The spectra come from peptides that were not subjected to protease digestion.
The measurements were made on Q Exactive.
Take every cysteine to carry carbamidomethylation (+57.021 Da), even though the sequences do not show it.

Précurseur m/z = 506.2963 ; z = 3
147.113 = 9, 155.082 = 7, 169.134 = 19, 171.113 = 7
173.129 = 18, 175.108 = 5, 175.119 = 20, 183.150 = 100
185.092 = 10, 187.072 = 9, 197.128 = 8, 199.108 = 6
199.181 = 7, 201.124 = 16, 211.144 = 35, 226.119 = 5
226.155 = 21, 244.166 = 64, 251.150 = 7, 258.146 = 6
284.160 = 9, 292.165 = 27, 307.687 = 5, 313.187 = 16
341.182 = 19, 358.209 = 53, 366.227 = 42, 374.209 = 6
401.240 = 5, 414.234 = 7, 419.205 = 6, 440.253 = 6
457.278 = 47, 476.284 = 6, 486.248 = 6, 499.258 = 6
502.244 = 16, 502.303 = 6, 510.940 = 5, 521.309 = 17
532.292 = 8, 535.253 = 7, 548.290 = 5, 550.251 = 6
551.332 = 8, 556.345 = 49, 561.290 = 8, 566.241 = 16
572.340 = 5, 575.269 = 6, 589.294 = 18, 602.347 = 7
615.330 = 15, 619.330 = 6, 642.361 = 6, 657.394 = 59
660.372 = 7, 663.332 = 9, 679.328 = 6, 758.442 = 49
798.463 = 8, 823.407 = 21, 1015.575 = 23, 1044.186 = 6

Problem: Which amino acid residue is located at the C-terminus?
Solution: Lysine, i.e. K.

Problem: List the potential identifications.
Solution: PIYKSAVTTVVNPK 99%

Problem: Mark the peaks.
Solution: a2 (183.150), y2 (244.166), y6 (657.394), y3 (358.209), y7 (758.442), y5 (556.345), y4 (457.278), b2 (211.144), internal-YK (292.165), y10 (1015.575), y2-H2O (226.155), y3-NH3 (341.182), internal-VT-CO (173.129), internal-VT (201.124), internal-VVN (313.187), y1 (147.113), internal-TVVN (414.234), b6 (660.372), internal-AV (171.113), y4-NH3 (440.253), b4 (502.303), b3 (374.209), b6-H2O (642.361), internal-SAV (258.146), y11²⁺ (572.340), internal-VTTV (401.240)